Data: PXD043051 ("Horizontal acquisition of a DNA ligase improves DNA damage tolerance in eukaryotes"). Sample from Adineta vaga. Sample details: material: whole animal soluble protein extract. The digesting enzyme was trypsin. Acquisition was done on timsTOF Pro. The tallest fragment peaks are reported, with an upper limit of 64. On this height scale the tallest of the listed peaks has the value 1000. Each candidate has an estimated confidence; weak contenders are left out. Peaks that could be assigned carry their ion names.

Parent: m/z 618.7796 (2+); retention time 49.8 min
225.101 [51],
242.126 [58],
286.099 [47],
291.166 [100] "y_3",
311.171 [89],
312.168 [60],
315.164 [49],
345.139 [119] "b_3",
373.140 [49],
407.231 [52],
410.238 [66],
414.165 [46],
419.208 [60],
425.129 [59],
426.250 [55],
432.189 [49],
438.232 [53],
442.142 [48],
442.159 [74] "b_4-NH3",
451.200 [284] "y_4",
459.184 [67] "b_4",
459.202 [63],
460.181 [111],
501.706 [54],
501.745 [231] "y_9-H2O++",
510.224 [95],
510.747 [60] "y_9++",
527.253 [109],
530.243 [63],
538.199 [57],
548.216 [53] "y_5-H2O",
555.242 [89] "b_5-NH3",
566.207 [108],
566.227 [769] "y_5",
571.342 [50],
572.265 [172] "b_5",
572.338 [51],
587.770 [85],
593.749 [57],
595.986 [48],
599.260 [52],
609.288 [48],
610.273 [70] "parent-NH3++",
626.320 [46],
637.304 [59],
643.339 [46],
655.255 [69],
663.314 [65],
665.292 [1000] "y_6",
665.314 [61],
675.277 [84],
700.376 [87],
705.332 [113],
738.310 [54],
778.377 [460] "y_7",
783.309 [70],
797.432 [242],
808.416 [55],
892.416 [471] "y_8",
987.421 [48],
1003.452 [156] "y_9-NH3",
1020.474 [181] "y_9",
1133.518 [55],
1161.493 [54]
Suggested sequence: SEQNLVDC[Carbamidomethyl]SGK (very high, 99%)
Mods: carbamidomethylation on C8
Molecular formula: C48H81N15O21S
Theoretical neutral mass: 1235.5452 Da
Intensity explained: 58%
Cleavage: one end was not made by the enzyme
Order not fixed by the main ion series: S1-E2, S9-K11